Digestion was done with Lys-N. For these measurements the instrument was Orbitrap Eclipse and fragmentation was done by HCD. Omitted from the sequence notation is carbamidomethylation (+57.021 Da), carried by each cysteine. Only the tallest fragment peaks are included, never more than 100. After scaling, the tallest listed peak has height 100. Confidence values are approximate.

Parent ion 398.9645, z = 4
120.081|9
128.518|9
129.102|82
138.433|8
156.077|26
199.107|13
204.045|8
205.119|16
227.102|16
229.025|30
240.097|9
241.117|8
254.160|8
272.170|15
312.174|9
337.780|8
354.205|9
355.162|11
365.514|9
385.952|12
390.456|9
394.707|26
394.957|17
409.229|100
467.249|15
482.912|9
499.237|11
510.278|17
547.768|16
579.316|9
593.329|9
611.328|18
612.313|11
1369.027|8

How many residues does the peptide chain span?
The peptide has 13 residues.

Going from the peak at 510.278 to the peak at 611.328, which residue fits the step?
The match is threonine (T): gap 101.050, residue mass 101.048.

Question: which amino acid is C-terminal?
Histidine (H)

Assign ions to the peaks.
[(156.08, "y1+"), (312.17, "y2+"), (409.23, "y3+"), (205.12, "y3++"), (510.28, "y4+"), (611.33, "y5+"), (499.24, "y8++"), (547.77, "y9++"), (365.51, "y9+++"), (241.12, "b2-NH3+"), (354.21, "b3-NH3+"), (394.71, "parent-NH3++++"), (199.11, "internal-TP"), (227.10, "internal-PE"), (254.16, "internal-PR"), (355.16, "internal-PEQ"), (394.96, "parent-NH3++++ isotope")]

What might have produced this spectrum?
KELKPEQETTPRH
Probability: 0.99

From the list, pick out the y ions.
y1, y2, y3, y4, y5, y8 and y9.